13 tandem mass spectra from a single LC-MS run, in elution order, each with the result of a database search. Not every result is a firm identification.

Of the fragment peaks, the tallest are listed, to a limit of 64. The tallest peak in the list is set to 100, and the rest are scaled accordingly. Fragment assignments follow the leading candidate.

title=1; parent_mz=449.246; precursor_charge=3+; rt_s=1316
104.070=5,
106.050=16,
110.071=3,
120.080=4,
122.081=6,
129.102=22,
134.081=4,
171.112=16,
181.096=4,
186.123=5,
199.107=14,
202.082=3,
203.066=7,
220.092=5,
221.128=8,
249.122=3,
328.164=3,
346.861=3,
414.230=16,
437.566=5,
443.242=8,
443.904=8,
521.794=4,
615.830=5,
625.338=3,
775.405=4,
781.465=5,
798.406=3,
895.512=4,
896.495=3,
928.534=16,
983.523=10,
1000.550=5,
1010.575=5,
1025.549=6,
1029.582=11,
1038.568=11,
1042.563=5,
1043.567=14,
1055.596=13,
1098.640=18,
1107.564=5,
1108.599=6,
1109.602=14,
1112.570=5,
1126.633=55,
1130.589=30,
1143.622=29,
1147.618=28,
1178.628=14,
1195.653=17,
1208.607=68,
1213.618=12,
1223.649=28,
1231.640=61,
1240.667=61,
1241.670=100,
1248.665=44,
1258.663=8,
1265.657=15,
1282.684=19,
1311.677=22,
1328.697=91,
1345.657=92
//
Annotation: [(106.050, "y1"), (120.080, "immonium F"), (171.112, "a2"), (181.096, "b2-H2O"), (199.107, "b2"), (202.082, "y2-H2O"), (203.066, "y2-NH3"), (220.092, "y2"), (328.164, "b3-H2O"), (443.242, "precursor-H2O(3+)"), (615.830, "y12-H2O(2+)"), (798.406, "y8-NH3"), (983.523, "y10-NH3"), (1000.550, "y10"), (1038.568, "b10-NH3"), (1055.596, "b10"), (1098.640, "a11"), (1109.602, "b11-NH3"), (1126.633, "b11"), (1130.589, "y11-NH3"), (1147.618, "y11"), (1223.649, "b12-NH3"), (1231.640, "y12-NH3"), (1240.667, "b12"), (1248.665, "y12")]
Assignment: PTFGKKKGPNANS, confident, 99%
Elemental formula: C59H96N18O18
Calculated monoisotopic mass: 1344.7150 Da
Intensity explained: 41%
Bonds covered: 6 of 12
Residues whose order the peaks leave open: G4-N10

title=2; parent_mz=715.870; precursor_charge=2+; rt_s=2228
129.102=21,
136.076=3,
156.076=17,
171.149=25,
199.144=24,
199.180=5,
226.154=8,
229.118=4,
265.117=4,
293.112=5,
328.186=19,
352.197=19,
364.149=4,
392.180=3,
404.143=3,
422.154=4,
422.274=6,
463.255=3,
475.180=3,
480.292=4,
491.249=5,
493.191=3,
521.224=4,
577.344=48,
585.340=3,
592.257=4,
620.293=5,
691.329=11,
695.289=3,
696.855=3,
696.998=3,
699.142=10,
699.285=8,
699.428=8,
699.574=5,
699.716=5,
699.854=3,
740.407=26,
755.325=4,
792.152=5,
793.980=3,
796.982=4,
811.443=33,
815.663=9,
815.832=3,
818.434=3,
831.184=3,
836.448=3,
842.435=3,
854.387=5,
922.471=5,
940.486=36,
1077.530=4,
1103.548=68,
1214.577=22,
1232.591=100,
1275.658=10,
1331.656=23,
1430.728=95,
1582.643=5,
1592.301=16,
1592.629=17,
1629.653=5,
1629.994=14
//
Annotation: [(136.076, "immonium Y"), (156.076, "y1"), (171.149, "a2"), (199.144, "b2"), (226.154, "int PK"), (229.118, "int VE"), (265.117, "int EY-CO"), (293.112, "int EY"), (328.186, "b3"), (352.197, "y3"), (364.149, "int YEA"), (392.180, "int VEY"), (404.143, "int EYE-H2O"), (422.154, "int EYE"), (422.274, "int PKPV"), (463.255, "a4"), (480.292, "y4"), (491.249, "b4"), (493.191, "int EYEA"), (521.224, "int VEYE"), (577.344, "y5"), (620.293, "b5"), (691.329, "b6"), (740.407, "y6"), (811.443, "y7"), (854.387, "b7"), (922.471, "y8-H2O"), (940.486, "y8"), (1103.548, "y9"), (1214.577, "y10-H2O"), (1232.591, "y10"), (1275.658, "b11"), (1331.656, "y11"), (1430.728, "precursor")]
Assignment: VVEYEAYPKPVH, confident, 99%
Elemental formula: C68H99N15O19
Calculated monoisotopic mass: 1429.7242 Da
Intensity explained: 78%
Bonds covered: 10 of 11
Residues whose order the peaks leave open: P10-V11

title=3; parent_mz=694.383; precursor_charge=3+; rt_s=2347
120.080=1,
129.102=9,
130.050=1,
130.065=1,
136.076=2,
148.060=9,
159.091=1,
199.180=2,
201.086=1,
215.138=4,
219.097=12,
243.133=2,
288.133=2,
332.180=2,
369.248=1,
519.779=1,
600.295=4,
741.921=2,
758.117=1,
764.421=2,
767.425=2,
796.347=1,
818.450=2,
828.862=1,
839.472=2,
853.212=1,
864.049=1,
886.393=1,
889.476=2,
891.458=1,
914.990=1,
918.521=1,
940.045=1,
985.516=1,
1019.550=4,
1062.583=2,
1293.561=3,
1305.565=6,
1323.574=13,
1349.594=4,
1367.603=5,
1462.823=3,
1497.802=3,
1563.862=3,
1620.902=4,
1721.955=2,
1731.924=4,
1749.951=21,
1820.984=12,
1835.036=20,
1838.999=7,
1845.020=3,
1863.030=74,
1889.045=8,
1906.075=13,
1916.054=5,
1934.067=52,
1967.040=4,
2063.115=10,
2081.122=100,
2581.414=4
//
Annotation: [(130.050, "y1-H2O"), (136.076, "immonium Y"), (148.060, "y1"), (159.091, "immonium W"), (201.086, "y2-H2O"), (215.138, "a2"), (219.097, "y2"), (243.133, "b2"), (288.133, "int TW"), (332.180, "y3"), (600.295, "b5"), (891.458, "b7"), (1019.550, "b8"), (1062.583, "y9"), (1462.823, "b12"), (1563.862, "b13"), (1721.955, "a14"), (1731.924, "b14-H2O"), (1749.951, "b14"), (1820.984, "y15-H2O"), (1835.036, "a15"), (1838.999, "y15"), (1845.020, "b15-H2O"), (1863.030, "b15"), (1906.075, "a16"), (1916.054, "b16-H2O"), (1934.067, "b16"), (2081.122, "precursor")]
Assignment: LENKDYKKTTKITWLAE, confident, 99%
Elemental formula: C95H153N23O29
Calculated monoisotopic mass: 2080.1205 Da
Intensity explained: 78%
Bonds covered: 9 of 16
Source protein: Bifunctional glutamate/proline--tRNA ligase (EPRS1, A0AAA9TMZ2)
Taxon: Bos taurus
Residues whose order the peaks leave open: L1-E2, N3-D5, Y6-K7, T9-I12

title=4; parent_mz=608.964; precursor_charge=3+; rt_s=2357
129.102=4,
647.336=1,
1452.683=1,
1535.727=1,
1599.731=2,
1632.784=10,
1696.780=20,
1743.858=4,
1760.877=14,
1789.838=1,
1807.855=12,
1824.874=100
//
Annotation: [(647.336, "y5"), (1452.683, "y12"), (1535.727, "y13-CH4SO"), (1599.731, "y13"), (1632.784, "b14-H2O"), (1696.780, "y14"), (1824.874, "precursor")]
Assignment: KPM[Oxidation]SQMRMATPMLMR, possible, 45% or KPMSQMRM[Oxidation]ATPMLMR, unlikely, 25% or KPMSQM[Oxidation]RMATPMLMR, unlikely, 20%

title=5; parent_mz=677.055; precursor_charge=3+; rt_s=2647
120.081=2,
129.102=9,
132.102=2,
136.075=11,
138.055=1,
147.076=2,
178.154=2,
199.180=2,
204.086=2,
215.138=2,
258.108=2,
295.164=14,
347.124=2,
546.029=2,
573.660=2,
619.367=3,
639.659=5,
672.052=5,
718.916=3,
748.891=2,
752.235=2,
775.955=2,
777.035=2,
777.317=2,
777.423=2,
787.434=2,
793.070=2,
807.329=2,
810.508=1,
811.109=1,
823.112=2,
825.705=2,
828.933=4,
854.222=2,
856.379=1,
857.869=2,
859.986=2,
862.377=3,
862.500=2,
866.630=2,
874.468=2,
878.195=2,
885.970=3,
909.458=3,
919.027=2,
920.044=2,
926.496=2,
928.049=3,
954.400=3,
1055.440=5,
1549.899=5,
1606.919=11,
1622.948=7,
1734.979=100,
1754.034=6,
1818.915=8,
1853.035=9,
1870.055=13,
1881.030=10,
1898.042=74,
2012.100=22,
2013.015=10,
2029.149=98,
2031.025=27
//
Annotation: [(132.102, "y1"), (136.075, "immonium Y"), (147.076, "a2"), (258.108, "b3-H2O"), (295.164, "y2"), (718.916, "b14(2+)"), (919.027, "y17-H2O(2+)"), (928.049, "y17(2+)"), (1549.899, "b15"), (1606.919, "b16"), (1622.948, "y14-NH3"), (1734.979, "b17"), (1754.034, "y16"), (1870.055, "a18"), (1881.030, "b18-NH3"), (1898.042, "b18"), (2029.149, "precursor")]
Assignment: SSTGGKLIAHKKLDIGQYL, probable, 90%
Elemental formula: C91H153N25O27
Calculated monoisotopic mass: 2028.1368 Da
Intensity explained: 67%
Bonds covered: 7 of 18
Source protein: FAT atypical cadherin 1 (FAT1, A0A3Q1M5W5)
Taxon: Bos taurus
Residues whose order the peaks leave open: G4-D14

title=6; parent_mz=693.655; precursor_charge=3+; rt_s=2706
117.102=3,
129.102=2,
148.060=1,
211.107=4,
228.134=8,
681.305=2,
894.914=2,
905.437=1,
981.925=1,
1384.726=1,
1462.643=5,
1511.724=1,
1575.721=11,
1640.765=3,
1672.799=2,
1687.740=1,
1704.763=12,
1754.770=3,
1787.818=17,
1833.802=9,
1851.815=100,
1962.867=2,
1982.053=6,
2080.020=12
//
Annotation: [(148.060, "y1"), (211.107, "b2-NH3"), (228.134, "b2"), (681.305, "int PGQNFH"), (981.925, "y16-NH3(2+)"), (1754.770, "y14"), (1787.818, "y15-CH4SO"), (1833.802, "y15-H2O"), (1851.815, "y15"), (1962.867, "y16-NH3")]
Assignment: VQPGQNFHM[Oxidation]FTKEELEE, possible, 60%

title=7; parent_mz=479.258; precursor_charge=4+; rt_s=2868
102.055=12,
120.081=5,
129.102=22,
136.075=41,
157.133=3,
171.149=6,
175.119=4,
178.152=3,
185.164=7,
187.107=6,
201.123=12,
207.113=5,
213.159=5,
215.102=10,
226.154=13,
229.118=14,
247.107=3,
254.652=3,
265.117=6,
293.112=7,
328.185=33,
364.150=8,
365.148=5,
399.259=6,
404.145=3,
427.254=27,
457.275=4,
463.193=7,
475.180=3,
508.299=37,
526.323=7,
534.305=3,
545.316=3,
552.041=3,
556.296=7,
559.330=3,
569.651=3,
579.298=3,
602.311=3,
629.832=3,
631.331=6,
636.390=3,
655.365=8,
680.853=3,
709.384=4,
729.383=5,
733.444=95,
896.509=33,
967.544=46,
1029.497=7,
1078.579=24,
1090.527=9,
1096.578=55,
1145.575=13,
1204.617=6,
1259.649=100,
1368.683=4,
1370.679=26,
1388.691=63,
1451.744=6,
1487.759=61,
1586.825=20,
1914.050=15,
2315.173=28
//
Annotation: [(102.055, "immonium E"), (136.075, "immonium Y"), (175.119, "y1"), (185.164, "int LV-CO"), (187.107, "a2"), (201.123, "int DL-CO"), (213.159, "int LV"), (215.102, "b2"), (226.154, "int PK"), (229.118, "int DL"), (254.652, "y4(2+)"), (265.117, "int EY-CO"), (293.112, "int EY"), (328.185, "b3"), (364.150, "int YEA"), (399.259, "a4"), (427.254, "b4"), (508.299, "y4"), (526.323, "b5"), (559.330, "int PKPVH"), (636.390, "y5"), (655.365, "b6"), (733.444, "y6"), (896.509, "y7"), (967.544, "y8"), (1078.579, "y9-H2O"), (1096.578, "y9"), (1259.649, "y10"), (1370.679, "y11-H2O"), (1388.691, "y11"), (1487.759, "y12"), (1586.825, "y13")]
Assignment: VDLVVEYEAYPKPVHR, confident, 99%
Elemental formula: C89H136N22O25
Calculated monoisotopic mass: 1913.0047 Da
Intensity explained: 80%
Bonds covered: 12 of 15
Residues whose order the peaks leave open: V1-D2, P13-H15

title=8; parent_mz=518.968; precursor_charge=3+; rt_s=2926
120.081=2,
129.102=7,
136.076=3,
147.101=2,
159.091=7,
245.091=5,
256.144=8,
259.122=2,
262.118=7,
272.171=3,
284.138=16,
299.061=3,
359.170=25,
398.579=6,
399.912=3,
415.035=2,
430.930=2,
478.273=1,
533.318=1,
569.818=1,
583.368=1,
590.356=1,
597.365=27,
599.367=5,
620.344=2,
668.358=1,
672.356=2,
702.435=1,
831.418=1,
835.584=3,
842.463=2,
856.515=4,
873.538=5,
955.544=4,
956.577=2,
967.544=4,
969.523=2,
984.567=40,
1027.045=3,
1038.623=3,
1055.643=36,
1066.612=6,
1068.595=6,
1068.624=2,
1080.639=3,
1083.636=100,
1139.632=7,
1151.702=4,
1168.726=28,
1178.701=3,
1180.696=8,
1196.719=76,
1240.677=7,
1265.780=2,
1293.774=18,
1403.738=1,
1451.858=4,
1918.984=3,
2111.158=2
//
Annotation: [(159.091, "immonium W"), (256.144, "int PW-CO"), (262.118, "y2"), (284.138, "int PW"), (359.170, "y3"), (478.273, "int HQVI"), (533.318, "b10-H2O(2+)"), (590.356, "b11-NH3(2+)"), (702.435, "b7-NH3"), (856.515, "b8"), (956.577, "a9"), (967.544, "b9-NH3"), (984.567, "b9"), (1055.643, "a10"), (1066.612, "b10-NH3"), (1083.636, "b10"), (1168.726, "a11"), (1178.701, "b11-H2O"), (1196.719, "b11"), (1265.780, "a12"), (1293.774, "b12")]
Assignment: KIGLIHGHQVIPWG, probable, 90%
Elemental formula: C74H115N21O16
Calculated monoisotopic mass: 1553.8831 Da
Intensity explained: 72%
Bonds covered: 5 of 13
Source protein: Vacuolar protein sorting-associated protein 29 (VPS29, Q3T0M0)
Taxon: Bos taurus
Residues whose order the peaks leave open: K1-H8, W13-G14

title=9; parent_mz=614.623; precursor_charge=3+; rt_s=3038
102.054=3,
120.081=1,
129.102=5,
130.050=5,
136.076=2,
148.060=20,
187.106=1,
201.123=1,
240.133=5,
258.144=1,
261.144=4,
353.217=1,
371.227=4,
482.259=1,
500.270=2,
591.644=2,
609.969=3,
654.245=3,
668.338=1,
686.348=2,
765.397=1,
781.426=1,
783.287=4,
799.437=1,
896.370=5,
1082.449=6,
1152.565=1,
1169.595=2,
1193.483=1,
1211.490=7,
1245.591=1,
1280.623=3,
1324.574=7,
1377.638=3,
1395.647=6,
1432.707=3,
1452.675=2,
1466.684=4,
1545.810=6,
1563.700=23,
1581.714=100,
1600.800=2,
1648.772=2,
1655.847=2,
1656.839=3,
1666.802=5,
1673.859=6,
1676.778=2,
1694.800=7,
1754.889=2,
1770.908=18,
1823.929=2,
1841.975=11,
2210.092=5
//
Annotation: [(102.054, "a1"), (130.050, "y1-H2O"), (148.060, "y1"), (240.133, "b2-H2O"), (258.144, "b2"), (261.144, "y2"), (353.217, "b3-H2O"), (371.227, "b3"), (482.259, "b4-H2O"), (500.270, "b4"), (668.338, "b5-H2O"), (686.348, "b5"), (781.426, "b6-H2O"), (799.437, "b6"), (896.370, "y8-H2O"), (1152.565, "b9"), (1280.623, "b10"), (1324.574, "y11-H2O"), (1377.638, "b11-H2O"), (1395.647, "b11"), (1466.684, "b12"), (1563.700, "b13-H2O"), (1581.714, "b13"), (1666.802, "a14"), (1676.778, "b14-H2O"), (1694.800, "b14")]
Assignment: EKIEWLESHQDADIE, confident, 99%
Elemental formula: C80H120N20O30
Calculated monoisotopic mass: 1840.8479 Da
Intensity explained: 68%
Bonds covered: 11 of 14
Source protein: Endoplasmic reticulum chaperone BiP (HSPA5, Q0VCX2)
Taxon: Bos taurus
Residues whose order the peaks leave open: E1-K2, E7-H9

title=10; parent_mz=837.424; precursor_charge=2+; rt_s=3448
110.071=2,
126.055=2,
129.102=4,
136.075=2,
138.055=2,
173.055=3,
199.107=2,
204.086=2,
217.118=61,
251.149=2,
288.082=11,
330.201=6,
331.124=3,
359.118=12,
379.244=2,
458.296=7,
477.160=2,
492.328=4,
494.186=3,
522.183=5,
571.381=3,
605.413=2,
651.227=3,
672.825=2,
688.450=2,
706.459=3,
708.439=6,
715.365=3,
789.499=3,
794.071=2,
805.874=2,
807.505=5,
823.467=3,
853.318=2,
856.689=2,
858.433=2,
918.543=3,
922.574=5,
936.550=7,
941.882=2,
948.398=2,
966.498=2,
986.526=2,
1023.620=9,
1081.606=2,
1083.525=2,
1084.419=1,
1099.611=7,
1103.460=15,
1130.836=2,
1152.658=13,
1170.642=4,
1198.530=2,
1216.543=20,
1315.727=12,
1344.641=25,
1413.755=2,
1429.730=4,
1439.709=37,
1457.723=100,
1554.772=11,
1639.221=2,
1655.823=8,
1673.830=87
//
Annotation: [(110.071, "immonium H"), (136.075, "immonium Y"), (173.055, "b2"), (199.107, "y2-H2O"), (217.118, "y2"), (251.149, "int LH"), (288.082, "b3"), (330.201, "y3"), (331.124, "a4"), (359.118, "b4"), (379.244, "int HIK"), (458.296, "y4"), (492.328, "int LHIK"), (494.186, "a5"), (522.183, "b5"), (571.381, "y5"), (651.227, "b6"), (672.825, "b12(2+)"), (708.439, "y6"), (853.318, "b8"), (922.574, "y8"), (948.398, "b9-H2O"), (1023.620, "y9"), (1103.460, "b10"), (1152.658, "y10"), (1198.530, "b11-H2O"), (1216.543, "b11"), (1315.727, "y11"), (1344.641, "b12"), (1429.730, "a13"), (1439.709, "b13-H2O"), (1457.723, "b13"), (1554.772, "b14"), (1673.830, "precursor")]
Assignment: GDDAYETTLHIKLPT, confident, 99%
Elemental formula: C74H116N18O26
Calculated monoisotopic mass: 1672.8308 Da
Intensity explained: 85%
Bonds covered: 13 of 14
Source protein: Integrin subunit alpha 4 (ITGA4, F1MEF6)
Taxon: Bos taurus
Residues whose order the peaks leave open: G1-D2

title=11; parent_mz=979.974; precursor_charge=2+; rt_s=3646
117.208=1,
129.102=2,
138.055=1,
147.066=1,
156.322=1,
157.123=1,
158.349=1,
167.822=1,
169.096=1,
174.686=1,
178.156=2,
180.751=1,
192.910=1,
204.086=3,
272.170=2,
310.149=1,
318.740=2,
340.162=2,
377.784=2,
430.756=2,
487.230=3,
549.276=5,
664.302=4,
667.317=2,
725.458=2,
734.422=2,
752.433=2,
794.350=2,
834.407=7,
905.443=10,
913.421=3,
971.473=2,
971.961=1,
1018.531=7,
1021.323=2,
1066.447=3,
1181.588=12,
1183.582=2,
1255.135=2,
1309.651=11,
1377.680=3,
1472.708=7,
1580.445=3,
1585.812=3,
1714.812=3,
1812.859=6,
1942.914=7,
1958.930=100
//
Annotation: [(272.170, "y2"), (340.162, "int PNQ"), (487.230, "b4"), (549.276, "y4"), (664.302, "y5"), (834.407, "y7"), (905.443, "y8"), (1018.531, "y9"), (1181.588, "y10"), (1309.651, "y11"), (1472.708, "y12"), (1714.812, "y14"), (1958.930, "precursor")]
Assignment: FPNQYQYIAAVDYNPR, confident, 99%
Elemental formula: C91H127N23O26
Calculated monoisotopic mass: 1957.9323 Da
Intensity explained: 70%
Bonds covered: 10 of 15
Residues whose order the peaks leave open: F1-P2, N3-Q4, A10-V11, Y13-N14, P15-R16

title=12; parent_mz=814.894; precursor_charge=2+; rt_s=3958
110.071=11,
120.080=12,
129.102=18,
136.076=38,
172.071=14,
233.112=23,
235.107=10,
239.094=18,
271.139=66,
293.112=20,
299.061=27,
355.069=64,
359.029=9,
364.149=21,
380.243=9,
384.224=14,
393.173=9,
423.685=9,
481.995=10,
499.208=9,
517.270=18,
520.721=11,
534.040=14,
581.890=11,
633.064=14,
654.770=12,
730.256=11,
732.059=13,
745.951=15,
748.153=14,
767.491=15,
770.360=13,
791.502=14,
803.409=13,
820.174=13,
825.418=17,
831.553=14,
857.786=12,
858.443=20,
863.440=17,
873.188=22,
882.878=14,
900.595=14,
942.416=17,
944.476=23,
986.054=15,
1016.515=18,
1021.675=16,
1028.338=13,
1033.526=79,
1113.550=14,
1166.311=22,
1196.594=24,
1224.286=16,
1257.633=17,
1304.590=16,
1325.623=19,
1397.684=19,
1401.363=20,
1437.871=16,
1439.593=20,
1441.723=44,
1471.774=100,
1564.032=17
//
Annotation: [(136.076, "immonium Y"), (172.071, "b2"), (233.112, "y2"), (271.139, "b3"), (364.149, "int AYE"), (384.224, "b4"), (393.173, "int TQY"), (944.476, "b9-H2O"), (1016.515, "b10-NH3"), (1033.526, "b10"), (1196.594, "b11"), (1325.623, "b12")]
Assignment: NGVITQYSVAYEAVD, confident, 99%
Elemental formula: C72H109N17O26
Calculated monoisotopic mass: 1627.7730 Da
Intensity explained: 27%
Bonds covered: 7 of 14
Source protein: Receptor-type tyrosine-protein phosphatase F (PTPRF, A7MBJ4)
Taxon: Bos taurus
Residues whose order the peaks leave open: N1-G2, T5-A10, V14-D15

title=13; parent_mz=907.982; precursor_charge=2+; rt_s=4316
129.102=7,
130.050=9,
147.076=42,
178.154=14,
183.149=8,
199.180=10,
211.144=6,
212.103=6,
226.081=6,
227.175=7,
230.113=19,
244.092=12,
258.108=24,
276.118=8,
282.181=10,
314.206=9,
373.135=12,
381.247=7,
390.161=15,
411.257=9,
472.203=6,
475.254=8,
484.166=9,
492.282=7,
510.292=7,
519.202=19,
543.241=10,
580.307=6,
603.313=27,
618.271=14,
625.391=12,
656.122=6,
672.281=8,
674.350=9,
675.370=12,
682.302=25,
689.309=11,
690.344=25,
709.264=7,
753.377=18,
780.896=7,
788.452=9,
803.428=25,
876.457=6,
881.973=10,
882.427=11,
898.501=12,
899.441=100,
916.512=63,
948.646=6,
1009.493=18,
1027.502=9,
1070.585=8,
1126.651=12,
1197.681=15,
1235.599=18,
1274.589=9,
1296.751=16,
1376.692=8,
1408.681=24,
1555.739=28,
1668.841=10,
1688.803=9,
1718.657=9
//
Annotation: [(130.050, "y1-NH3"), (147.076, "y1"), (183.149, "int PI-CO"), (199.180, "a2"), (211.144, "int PI"), (226.081, "int EN-H2O"), (227.175, "b2"), (244.092, "int EN"), (258.108, "y2-H2O"), (276.118, "y2"), (282.181, "int PIA"), (314.206, "b3"), (373.135, "y3-NH3"), (381.247, "int PIAV"), (390.161, "y3"), (411.257, "b4"), (472.203, "int VENE"), (475.254, "int PITY"), (510.292, "int PIAVE"), (519.202, "y4"), (603.313, "int PITYQ"), (618.271, "y5"), (625.391, "b6"), (672.281, "y6-NH3"), (689.309, "y6"), (788.452, "b7"), (898.501, "b8-H2O"), (899.441, "y8"), (916.512, "b8"), (1009.493, "y9-H2O"), (1027.502, "y9"), (1126.651, "b10"), (1197.681, "b11"), (1274.589, "y11-NH3"), (1296.751, "b12")]
Assignment: IISPITYQPIAVENEQ, confident, 99%
Elemental formula: C82H131N19O27
Calculated monoisotopic mass: 1813.9462 Da
Intensity explained: 61%
Bonds covered: 12 of 15
Source protein: Interferon gamma receptor 1 (IFNGR1, A0A3Q1LTL2)
Taxon: Bos taurus
Residues whose order the peaks leave open: I5-T6, P9-I10

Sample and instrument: The analysed material came from Bos taurus. Immunopeptidomics of Theileria parva-infected bovine lymphocyte cell lines with defined BoLA genotypes, to identify parasite peptides presented by BoLA-I and BoLA-DR as candidate T-cell antigens. These runs hold BoLA-DR (ILA-21) eluted peptides from individual cell lines, split into pooled odd and even HPLC fractions. Undigested sample; no protease applied.